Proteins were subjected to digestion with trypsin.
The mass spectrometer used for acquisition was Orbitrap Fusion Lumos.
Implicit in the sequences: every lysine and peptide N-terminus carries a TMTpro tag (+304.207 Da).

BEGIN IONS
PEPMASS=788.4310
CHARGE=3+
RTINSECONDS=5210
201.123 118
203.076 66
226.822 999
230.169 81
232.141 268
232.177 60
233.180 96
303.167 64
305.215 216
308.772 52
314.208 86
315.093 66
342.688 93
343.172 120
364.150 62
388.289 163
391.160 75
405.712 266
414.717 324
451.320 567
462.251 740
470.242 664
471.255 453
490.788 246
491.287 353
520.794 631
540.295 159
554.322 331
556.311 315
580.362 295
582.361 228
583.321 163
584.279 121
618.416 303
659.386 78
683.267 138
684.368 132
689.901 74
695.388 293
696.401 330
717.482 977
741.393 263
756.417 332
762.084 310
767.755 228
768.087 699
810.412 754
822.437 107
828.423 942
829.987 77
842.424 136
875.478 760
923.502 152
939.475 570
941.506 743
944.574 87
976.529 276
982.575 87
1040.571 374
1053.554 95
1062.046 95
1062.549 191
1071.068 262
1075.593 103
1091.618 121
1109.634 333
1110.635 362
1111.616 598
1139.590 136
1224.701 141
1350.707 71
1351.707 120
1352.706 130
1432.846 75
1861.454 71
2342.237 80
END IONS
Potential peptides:
- MFTGSIVAIVTPM[Oxidation]DEK, likely
- MFTGSIVALVTPM[Oxidation]DEK, unlikely
These differ only by I and L, which have the same mass.
Peak annotations (first sequence):
305.22	cleaved tag
314.21	IVT internal
451.32	y1+
470.24	y5++
580.36	y2+
583.32	b2+
684.37	b3+
695.39	y3+
741.39	b4+
810.41	b5-H2O+
828.42	b5+
842.42	y4+
875.48	y5-CH4SO+
923.50	b6-H2O+
939.48	y5+
941.51	b6+
976.53	y6-CH4SO+
1040.57	b7+
1075.59	y7-CH4SO+
1111.62	b8+
1139.59	y7+
1224.70	b9+